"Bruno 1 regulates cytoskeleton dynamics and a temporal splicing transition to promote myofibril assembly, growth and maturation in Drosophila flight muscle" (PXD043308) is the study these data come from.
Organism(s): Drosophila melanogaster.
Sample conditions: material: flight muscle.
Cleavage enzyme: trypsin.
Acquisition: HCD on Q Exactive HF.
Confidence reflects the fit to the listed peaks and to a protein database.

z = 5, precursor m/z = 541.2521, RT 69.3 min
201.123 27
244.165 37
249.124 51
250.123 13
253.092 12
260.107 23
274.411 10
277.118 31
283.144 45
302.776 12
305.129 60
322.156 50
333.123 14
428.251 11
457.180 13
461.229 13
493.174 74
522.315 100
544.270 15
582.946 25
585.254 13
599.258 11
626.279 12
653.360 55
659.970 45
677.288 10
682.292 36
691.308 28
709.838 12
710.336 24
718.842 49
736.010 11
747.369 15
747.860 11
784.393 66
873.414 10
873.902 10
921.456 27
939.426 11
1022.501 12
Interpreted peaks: 522.315 is y4; 653.360 is y5; 784.393 is y6; 921.456 is y7; 461.229 is y7(2+); 1022.501 is y8; 747.369 is y12(2+); 544.270 is y13(3+); 873.414 is y14(2+); 659.970 is y16(3+); 736.010 is y18(3+); 322.156 is a2
Proposed peptide: WYFEVTMDHIEQTTHMMPHLR - 99%
PTMs: none; Mass error: +0.1 ppm; Source protein: Ryanodine receptor (RyR, Q24498); Location: 666-686; Species: Drosophila melanogaster; Neutral mass: 2701.224 Da; Stretches of unproven order: W1-F3, E4-V5, T6-M7, I10-T13, P18-R21